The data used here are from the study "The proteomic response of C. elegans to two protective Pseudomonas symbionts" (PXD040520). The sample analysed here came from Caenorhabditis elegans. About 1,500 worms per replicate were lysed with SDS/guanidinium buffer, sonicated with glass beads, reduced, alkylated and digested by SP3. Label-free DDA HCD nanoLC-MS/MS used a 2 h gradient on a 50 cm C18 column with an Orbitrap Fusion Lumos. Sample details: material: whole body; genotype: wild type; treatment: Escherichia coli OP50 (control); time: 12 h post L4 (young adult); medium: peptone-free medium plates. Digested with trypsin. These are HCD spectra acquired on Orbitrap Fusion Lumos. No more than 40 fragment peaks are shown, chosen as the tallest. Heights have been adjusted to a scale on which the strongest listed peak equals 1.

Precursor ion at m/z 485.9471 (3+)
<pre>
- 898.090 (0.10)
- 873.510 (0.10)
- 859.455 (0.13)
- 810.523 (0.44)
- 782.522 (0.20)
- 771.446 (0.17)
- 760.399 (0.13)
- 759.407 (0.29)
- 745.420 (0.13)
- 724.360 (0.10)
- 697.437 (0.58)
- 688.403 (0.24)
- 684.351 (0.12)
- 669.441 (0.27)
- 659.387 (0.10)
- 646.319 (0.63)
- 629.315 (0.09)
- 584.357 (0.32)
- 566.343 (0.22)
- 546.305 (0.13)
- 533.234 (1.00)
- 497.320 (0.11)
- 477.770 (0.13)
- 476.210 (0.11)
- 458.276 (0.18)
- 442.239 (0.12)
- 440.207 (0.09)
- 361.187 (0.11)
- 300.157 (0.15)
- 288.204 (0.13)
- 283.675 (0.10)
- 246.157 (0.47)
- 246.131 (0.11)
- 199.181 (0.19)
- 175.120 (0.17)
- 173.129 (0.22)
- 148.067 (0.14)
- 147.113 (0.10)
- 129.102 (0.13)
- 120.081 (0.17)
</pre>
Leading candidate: RLVQSLLIGDDAR - 99%
Modified residues: none
Chemical formula: C62H110N20O20
Calculated mass: 1454.8205 Da
Explained intensity: 57%
Backbone bonds with an ion: 9 of 12
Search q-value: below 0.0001
Protein's organism: Caenorhabditis elegans
Stretches of unproven order: R1-Q4
Matched peaks: y1 (175.120), y2 (246.157), y3 (361.187), y4 (476.210), y5 (533.234), y6 (646.319), y7 (759.407), b4 (497.320), b5 (584.357), b6 (697.437), b7 (810.523), b5-H2O (566.343), b5-H2O++ (283.675), a6 (669.441)